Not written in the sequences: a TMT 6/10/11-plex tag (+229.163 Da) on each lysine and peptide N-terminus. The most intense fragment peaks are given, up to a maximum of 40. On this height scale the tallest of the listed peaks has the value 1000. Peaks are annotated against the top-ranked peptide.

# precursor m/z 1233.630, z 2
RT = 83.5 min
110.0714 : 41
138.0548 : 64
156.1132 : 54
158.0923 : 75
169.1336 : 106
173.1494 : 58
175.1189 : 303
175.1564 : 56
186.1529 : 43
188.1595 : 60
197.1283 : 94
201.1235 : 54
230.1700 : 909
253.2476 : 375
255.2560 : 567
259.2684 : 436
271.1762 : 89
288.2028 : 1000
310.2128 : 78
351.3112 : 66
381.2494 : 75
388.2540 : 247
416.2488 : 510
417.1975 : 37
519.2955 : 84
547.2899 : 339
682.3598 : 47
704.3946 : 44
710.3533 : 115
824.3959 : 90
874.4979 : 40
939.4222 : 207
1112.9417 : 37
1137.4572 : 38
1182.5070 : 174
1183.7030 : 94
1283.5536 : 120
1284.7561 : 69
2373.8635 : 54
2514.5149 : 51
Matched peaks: 158.09 -> y1-17; 169.13 -> internal PV-28; 175.12 -> y1; 197.13 -> internal PV; 201.12 -> internal SL; 230.17 -> tag ion; 271.18 -> y2-17; 288.20 -> y2; 310.21 -> internal PVI; 381.25 -> internal PVIA; 388.25 -> a1; 416.25 -> b1; 417.20 -> internal SLTD; 519.30 -> a2; 547.29 -> b2; 682.36 -> a3; 704.39 -> y6; 710.35 -> b3; 824.40 -> b4; 874.50 -> y8; 939.42 -> b5; 1182.51 -> b7; 1183.70 -> y11; 1283.55 -> b8; 1284.76 -> y12
Top candidate: WMYNDQDTPVIAVSLTDIR
Confidence: 0.99
Modifications: only the fixed ones | Elemental formula: C107[13C]4H173N26[15N]O34S | Calculated monoisotopic mass: 2465.2464 Da | Share of listed intensity explained: 71% | Residues the ladder does not order: Q6-D7, P9-I11, A12-V13, S14-D17

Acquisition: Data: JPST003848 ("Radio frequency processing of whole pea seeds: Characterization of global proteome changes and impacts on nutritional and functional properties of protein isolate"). The sample material stems from Lathyrus oleraceus subsp. oleraceus. Sample details: material: seed protein isolate. Proteins were subjected to digestion with trypsin. The data come from Q Exactive.